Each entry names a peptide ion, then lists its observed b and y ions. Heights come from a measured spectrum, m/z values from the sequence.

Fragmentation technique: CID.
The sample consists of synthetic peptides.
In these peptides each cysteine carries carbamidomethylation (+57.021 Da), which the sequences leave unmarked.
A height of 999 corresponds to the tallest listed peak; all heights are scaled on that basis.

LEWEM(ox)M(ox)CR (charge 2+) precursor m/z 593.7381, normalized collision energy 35
243.134 / 120 b2
335.150 / 50 y2
429.213 / 60 b3
472.675 / 999 y6(2+)
482.185 / 70 y3
537.196 / 40 y7(2+)
558.256 / 70 b4
629.220 / 160 y4
705.291 / 30 b5
758.263 / 200 y5
852.327 / 20 b6
944.342 / 370 y6
1012.357 / 20 b7

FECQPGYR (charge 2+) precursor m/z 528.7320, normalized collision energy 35
175.119 / 30 y1
277.118 / 320 b2
338.182 / 20 y2
390.677 / 390 y6(2+)
395.204 / 40 y3
437.149 / 230 b3
455.198 / 50 y7(2+)
492.257 / 999 y4
565.208 / 280 b4
620.315 / 290 y5
662.260 / 10 b5
780.346 / 879 y6
882.345 / 50 b7
909.388 / 30 y7

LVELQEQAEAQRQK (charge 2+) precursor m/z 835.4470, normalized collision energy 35
275.171 / 30 y2
342.202 / 250 b3
415.728 / 10 y7(2+)
431.272 / 310 y3
455.286 / 110 b4
479.757 / 20 y8(2+)
544.278 / 50 y9(2+)
559.331 / 290 y4
583.345 / 110 b5
608.307 / 130 y10(2+)
630.368 / 959 y5
664.849 / 899 y11(2+)
698.365 / 80 b12(2+)
712.388 / 220 b6
729.371 / 999 y12(2+)
759.411 / 559 y6
762.394 / 80 b13(2+)
778.905 / 170 y13(2+)
830.448 / 120 y7
840.446 / 30 b7
911.483 / 130 b8
958.506 / 669 y8
1040.526 / 180 b9
1087.549 / 789 y9
1111.563 / 90 b10
1215.608 / 420 y10
1239.622 / 40 b11
1328.692 / 120 y11
1395.723 / 210 b12
1457.734 / 80 y12
1523.781 / 80 b13